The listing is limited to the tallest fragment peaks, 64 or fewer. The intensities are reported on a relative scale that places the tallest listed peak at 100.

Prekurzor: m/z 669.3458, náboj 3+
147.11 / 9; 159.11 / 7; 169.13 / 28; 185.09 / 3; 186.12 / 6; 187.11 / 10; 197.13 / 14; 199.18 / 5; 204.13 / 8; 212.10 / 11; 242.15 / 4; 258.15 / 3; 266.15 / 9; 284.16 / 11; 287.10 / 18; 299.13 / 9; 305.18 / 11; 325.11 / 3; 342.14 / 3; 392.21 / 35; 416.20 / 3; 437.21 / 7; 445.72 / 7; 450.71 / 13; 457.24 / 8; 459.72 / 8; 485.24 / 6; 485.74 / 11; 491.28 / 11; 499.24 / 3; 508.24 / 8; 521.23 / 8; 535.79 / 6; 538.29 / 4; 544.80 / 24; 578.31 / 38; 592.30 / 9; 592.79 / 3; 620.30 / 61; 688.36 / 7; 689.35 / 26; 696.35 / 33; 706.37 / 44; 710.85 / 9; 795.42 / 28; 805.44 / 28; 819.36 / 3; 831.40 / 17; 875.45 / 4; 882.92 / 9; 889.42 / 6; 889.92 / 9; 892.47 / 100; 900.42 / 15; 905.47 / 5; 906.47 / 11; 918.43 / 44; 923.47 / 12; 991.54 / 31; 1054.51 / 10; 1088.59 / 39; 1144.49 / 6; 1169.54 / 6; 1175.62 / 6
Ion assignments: 147.11 = y1 | 204.13 = y2 | 305.18 = y3 | 392.21 = y4 | 491.28 = y5 | 578.31 = y6 | 706.37 = y7 | 805.44 = y8 | 892.47 = y9 | 991.54 = y10 | 1088.59 = y11 | 544.80 = y11²⁺ | 1175.62 = y12 | 521.23 = b5 | 620.30 = b6 | 831.40 = b8 | 416.20 = b8²⁺ | 918.43 = b9 | 459.72 = b9²⁺ | 508.24 = b10²⁺ | 186.12 = y2-H2O | 187.11 = y2-NH3 | 688.36 = y7-H2O | 689.35 = y7-NH3 | 875.45 = y9-NH3 | 535.79 = y11-H2O²⁺ | 900.42 = b9-H2O | 450.71 = b9-H2O²⁺ | 499.24 = b10-H2O²⁺ | 592.79 = b12-NH3²⁺ | 169.13 = internal VP-CO | 185.09 = internal SP | 197.13 = internal VP | 212.10 = internal PN | 266.15 = internal SPV-H2O | 284.16 = internal SPV | 299.13 = internal PNS
Interpretation: YGGKDVPNSPVSVQSVSTGK
Confidence: almost certain, 99%
Mods: none
Elemental formula: C86H140N24O31
Calculated mass: 2005.0116 Da
Precursor error: +2.0 ppm
Bond coverage: 14 of 19

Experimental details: Sample: Nasonia vitripennis. For digestion, trypsin was used. Instrument: Q Exactive HF.